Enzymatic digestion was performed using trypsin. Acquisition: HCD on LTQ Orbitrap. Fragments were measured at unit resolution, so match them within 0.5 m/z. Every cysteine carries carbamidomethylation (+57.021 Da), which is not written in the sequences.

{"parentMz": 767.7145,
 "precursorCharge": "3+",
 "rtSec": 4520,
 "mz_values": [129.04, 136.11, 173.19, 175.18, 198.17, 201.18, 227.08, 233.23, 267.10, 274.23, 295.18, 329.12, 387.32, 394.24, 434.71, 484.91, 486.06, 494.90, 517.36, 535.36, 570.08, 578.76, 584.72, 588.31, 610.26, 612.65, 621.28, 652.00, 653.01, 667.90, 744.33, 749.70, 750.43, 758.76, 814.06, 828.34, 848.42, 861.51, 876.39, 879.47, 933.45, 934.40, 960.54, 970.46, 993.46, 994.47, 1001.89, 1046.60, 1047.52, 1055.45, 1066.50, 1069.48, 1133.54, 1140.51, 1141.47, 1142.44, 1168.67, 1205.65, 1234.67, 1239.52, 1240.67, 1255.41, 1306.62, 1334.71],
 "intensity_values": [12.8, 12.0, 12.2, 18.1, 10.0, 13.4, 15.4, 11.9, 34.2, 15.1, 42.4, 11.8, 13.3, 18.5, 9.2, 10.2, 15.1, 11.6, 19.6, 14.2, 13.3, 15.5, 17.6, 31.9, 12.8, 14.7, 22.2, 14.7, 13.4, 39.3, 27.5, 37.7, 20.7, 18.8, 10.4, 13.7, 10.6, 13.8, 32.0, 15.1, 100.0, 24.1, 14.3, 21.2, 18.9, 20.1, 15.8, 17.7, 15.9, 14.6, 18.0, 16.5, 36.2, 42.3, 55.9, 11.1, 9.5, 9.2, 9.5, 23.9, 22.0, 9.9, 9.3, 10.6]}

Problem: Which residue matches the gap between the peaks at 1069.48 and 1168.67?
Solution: Delta = 99.19; match: valine (V) (residue mass 99.07).

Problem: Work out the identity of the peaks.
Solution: y8 933.45, y10 1133.54, y7 876.39, y5 588.31, b8 744.33, y8 isotope 934.40, b10 970.46, y4 517.36, y1 or b2 175.18, y9 1046.60, b12++ 584.72, b11 1069.48, y2 274.23, b11++ 535.36, b17-H2O++ 848.42, b12 1168.67

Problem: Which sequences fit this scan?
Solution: SSSKPEGAPEVVSLGCQAGWVR (99%)

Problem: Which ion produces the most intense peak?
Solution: The ion y8 gives the peak at m/z 933.45; it corresponds to the last 8 residues (GCQAGWVR), charge 1+.

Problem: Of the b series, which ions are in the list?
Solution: b8, b10, b11 and b12.

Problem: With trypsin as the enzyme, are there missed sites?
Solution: Missed cleavages: none.

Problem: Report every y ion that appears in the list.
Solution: y2, y4, y5, y7, y8, y9 and y10.